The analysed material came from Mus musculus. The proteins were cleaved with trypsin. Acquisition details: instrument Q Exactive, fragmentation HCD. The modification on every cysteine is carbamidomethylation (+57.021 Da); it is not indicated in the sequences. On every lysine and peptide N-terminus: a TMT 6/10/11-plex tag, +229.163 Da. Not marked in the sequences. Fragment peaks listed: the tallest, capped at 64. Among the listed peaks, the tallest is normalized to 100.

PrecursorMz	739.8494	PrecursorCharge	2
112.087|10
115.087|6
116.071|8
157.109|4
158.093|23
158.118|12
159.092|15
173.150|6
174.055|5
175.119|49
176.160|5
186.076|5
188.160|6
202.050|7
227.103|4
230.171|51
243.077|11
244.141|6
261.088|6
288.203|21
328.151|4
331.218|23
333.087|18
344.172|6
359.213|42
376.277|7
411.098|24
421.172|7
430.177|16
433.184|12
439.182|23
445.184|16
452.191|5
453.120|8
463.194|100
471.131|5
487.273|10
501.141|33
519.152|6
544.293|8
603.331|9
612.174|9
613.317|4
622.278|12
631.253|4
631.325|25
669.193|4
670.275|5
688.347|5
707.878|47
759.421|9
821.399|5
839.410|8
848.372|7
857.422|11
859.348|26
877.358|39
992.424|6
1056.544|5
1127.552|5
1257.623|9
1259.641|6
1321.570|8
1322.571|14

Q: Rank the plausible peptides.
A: EQGSPETCWR (prob. 99%)

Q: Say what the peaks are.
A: 175.119 is y1, 622.278 is y4, 848.372 is y6, 992.424 is y8, 359.213 is b1, 487.273 is b2, 544.293 is b3, 631.325 is b4, 857.422 is b6, 157.109 is y1-H2O, 158.093 is y1-NH3, 344.172 is y2-NH3, 613.317 is b4-H2O, 839.410 is b6-H2O, 331.218 is a1, 603.331 is a4, 328.151 is PET internal, 112.087 is R-NH3 immonium, 159.092 is W immonium, 230.171 is whole tag

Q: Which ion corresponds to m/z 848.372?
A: Assignment for m/z 848.372: y6, i.e. the last 6 residues (PETCWR), charge 1+.

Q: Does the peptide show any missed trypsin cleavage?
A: No site was missed.